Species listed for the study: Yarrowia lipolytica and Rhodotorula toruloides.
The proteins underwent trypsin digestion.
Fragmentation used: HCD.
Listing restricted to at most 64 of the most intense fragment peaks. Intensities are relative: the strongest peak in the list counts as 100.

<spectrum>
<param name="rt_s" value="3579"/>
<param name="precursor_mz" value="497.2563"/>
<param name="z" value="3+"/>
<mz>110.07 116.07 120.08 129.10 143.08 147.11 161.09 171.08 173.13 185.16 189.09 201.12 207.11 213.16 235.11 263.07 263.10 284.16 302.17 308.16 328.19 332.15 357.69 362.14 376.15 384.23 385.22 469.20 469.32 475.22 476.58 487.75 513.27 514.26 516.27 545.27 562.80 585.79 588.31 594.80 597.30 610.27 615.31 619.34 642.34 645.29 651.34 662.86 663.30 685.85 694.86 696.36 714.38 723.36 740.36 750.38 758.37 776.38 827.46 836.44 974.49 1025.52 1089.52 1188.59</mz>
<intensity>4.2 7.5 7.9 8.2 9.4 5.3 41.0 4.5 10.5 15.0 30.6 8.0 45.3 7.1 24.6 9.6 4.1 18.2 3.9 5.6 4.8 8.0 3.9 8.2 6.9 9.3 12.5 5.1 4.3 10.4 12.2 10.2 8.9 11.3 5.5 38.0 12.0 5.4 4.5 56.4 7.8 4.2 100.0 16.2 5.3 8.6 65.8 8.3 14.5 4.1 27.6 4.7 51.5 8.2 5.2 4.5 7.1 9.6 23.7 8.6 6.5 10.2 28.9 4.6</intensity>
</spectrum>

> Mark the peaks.
110.07 → immonium H
129.10 → y1-H2O
147.11 → y1
161.09 → a2
171.08 → b2-H2O
173.13 → int(SL-CO)
185.16 → int(LV-CO)
189.09 → b2
201.12 → int(SL)
213.16 → int(LV)
263.07 → int(DM(ox))
284.16 → b3-H2O
302.17 → b3
308.16 → y5++
328.19 → int(LVD)
357.69 → y6++
362.14 → int(VDM(ox))
376.15 → int(DM(ox)L)
385.22 → y3
469.20 → int(TETH)
475.22 → int(LVDM(ox))
487.75 → y8++
513.27 → y9-CH4SO++
514.26 → y4
516.27 → b5
545.27 → y9++
562.80 → y10-CH4SO++
585.79 → y10-H2O++
594.80 → y10++
597.30 → y5-H2O
615.31 → y5
619.34 → y11-CH4SO++
642.34 → y11-H2O++
645.29 → b6-H2O
651.34 → y11++
662.86 → y12-CH4SO++
663.30 → b6
685.85 → y12-H2O++
694.86 → y12++
696.36 → y6-H2O
714.38 → y6
758.37 → b7-H2O
776.38 → b7
827.46 → y7
974.49 → y8
1025.52 → y9-CH4SO
1089.52 → y9
1188.59 → y10

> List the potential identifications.
TSLVDM(ox)LVTETHK
Posterior probability: 0.99

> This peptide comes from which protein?
116 kDa u5 small nuclear ribonucleoprotein component (Rt10032_c10g4083, A0A511KJN1, Rhodotorula toruloides), residues 154 to 166 (shared; other genes: 1).

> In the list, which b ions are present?
b2, b3, b5, b6 and b7.

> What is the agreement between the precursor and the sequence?
The calculated m/z is 497.2571, so the error is -1.6 ppm.